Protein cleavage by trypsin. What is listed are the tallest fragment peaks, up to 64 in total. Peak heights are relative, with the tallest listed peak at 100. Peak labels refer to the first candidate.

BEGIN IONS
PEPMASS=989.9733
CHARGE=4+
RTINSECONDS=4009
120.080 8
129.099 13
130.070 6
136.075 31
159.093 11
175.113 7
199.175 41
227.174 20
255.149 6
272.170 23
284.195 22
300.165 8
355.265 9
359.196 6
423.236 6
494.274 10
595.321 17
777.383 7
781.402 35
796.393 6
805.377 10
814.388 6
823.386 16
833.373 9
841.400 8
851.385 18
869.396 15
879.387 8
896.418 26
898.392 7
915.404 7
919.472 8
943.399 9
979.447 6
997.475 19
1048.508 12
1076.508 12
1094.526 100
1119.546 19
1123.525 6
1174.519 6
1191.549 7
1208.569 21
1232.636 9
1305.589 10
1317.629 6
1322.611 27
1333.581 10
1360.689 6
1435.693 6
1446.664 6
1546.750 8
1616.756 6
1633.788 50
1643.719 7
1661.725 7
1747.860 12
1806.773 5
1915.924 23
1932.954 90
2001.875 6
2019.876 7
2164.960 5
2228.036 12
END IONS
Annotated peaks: y9 1094.53; b16-NH3 1633.79; y6 781.40; immonium Y 136.08; y11 1322.61; y7 896.42; b3 284.20; y10 1208.57; b2 227.17; y8 997.48; y5 595.32; y9-H2O 1076.51; b21-H2O 2228.04; immonium W 159.09; y4 494.27; y11-NH3 1305.59; immonium F 120.08; y7-NH3 879.39; y10-NH3 1191.55; y12 1435.69; y3 423.24; y8-H2O 979.45; b13 1317.63; b21(2+) 1123.53
Proposed peptide: IIGVDSPDGSTFQLYGHNENTYLINNPTDWTATFR (90%)
Calculated monoisotopic mass: 3955.8653 Da | Precursor mass error: -0.3 ppm | Matched intensity: 49% | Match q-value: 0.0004 | Neutral mass: 3955.864 Da